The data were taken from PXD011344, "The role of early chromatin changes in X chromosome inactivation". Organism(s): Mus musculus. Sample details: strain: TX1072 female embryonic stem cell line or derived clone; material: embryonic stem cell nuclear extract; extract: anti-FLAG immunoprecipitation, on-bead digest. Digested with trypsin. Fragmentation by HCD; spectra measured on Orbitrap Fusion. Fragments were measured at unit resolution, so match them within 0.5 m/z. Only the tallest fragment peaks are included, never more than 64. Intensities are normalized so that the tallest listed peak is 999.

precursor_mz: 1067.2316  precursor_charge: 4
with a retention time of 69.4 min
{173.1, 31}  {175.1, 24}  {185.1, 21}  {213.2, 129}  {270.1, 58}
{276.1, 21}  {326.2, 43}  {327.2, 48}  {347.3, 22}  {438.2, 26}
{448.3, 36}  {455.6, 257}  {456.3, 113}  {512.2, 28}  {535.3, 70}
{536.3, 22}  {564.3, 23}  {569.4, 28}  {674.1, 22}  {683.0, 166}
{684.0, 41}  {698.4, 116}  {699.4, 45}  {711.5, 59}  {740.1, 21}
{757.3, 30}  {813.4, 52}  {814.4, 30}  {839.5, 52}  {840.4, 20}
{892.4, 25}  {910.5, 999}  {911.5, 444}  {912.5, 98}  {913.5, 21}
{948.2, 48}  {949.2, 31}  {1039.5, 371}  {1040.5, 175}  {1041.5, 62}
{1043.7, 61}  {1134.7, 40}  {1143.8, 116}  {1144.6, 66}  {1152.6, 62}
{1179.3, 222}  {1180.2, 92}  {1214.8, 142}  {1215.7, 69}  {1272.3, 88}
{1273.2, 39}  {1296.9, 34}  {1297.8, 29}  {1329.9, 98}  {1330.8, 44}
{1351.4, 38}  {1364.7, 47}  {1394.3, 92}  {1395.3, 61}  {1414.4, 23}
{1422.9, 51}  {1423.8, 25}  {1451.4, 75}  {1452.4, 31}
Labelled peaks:
| m/z | ion |
|---|---|
| 175.1 | y1 |
| 276.1 | y2 |
| 347.3 | y3 |
| 448.3 | y4 |
| 535.3 | y5 |
| 698.4 | y6 |
| 813.4 | y7 |
| 910.5 | y8 |
| 1039.5 | y9 |
| 1152.6 | y10 |
| 1364.7 | y12 |
| 683.0 | y12++ |
| 564.3 | b5 |
| 840.4 | b7 |
| 456.3 | b8++ |
| 569.4 | b10++ |
| 1143.8 | b20++ |
| 1179.3 | b21++ |
| 1214.8 | b22++ |
| 1272.3 | b23++ |
| 1329.9 | b24++ |
| 892.4 | y8-H2O |
| 173.1 | a2 |
| 270.1 | a3 |
| 699.4 | y6 M+1 |
| 814.4 | y7 M+1 |
Suggested sequence: SLPEHFQ(+0.98)AEPYGLEDDTRSLAADDEGGPDLEPDYSTATR
Est. probability: 95%
Modifications: deamidation on Q7
Bond coverage: 20 of 38
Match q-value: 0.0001
Source protein: Splicing regulator ARVCF (Arvcf, P98203)
Location: 251-289
Organism: Mus musculus